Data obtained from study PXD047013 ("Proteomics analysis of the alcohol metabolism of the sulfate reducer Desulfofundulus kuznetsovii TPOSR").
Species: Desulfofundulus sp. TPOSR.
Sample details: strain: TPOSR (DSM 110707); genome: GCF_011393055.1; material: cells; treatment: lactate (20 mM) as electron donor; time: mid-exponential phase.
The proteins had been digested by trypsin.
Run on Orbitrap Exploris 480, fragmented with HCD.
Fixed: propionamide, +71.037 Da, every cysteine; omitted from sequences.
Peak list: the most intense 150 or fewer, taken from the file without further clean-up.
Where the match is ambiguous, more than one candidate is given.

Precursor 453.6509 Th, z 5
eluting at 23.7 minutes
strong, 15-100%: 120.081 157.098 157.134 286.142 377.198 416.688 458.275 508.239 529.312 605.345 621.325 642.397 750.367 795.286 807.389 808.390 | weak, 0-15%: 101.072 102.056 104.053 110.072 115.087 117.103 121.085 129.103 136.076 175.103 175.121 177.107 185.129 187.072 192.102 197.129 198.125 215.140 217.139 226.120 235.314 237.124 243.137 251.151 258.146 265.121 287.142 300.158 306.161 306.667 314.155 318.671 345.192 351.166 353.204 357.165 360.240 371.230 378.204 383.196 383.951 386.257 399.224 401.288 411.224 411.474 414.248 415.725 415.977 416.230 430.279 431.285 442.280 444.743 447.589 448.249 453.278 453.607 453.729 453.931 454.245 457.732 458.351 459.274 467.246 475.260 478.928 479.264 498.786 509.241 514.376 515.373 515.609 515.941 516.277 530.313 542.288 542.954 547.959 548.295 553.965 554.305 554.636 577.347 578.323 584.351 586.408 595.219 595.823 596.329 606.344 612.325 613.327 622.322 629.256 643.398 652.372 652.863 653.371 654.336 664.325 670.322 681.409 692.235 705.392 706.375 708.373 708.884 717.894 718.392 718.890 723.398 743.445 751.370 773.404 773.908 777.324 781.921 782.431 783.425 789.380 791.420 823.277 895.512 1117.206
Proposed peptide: RSTIFPQMIGHTLAVHDGRK
How sure: weak
Not ruled out: RSTIFPQMIGHTIAVHDGRK [weak]
These differ only by I and L, which have the same mass.
Measured neutral mass: 2263.218 Da
Marked peaks (top candidate): immonium Q = 101.072, immonium M = 104.053, immonium H = 110.072, immonium F = 120.081, immonium F 13C = 121.085, y1-H2O = 129.103, y5^2+ = 306.667, b3 = 345.192, y3 = 360.240, b7^2+ = 415.725, b7^2+ 13C = 416.230, a4 = 430.279, a4 13C = 431.285, b4 = 458.275, b4 13C = 459.274, y4 = 475.260, y13^3+ = 478.928, y13^3+ 13C = 479.264, y9^2+ = 498.786, y15^3+ = 553.965, a5 = 577.347, y11^2+ = 595.823, y11^2+ 13C = 596.329, b5 = 605.345, b5 13C = 606.344, y5 = 612.325, y5 13C = 613.327, y12^2+ = 652.372, internal-PQMIGH = 664.325, y13-H2O^2+ = 708.884, y13^2+ = 717.894, y13^2+ 13C = 718.392, y13^2+ 13C2 = 718.890, y14-NH3^2+ = 773.404, y14-NH3^2+ 13C = 773.908, y14^2+ = 781.921, y7 = 782.431, y8 = 895.512
Likely also present: VGELMAMR [z=2] - b2 = 157.098, y1 = 175.121, b3 = 286.142, y2 = 306.161, y3 = 377.198, b4 = 399.224, y4 = 508.239, y5 = 621.325, y6 = 750.367, y7 = 807.389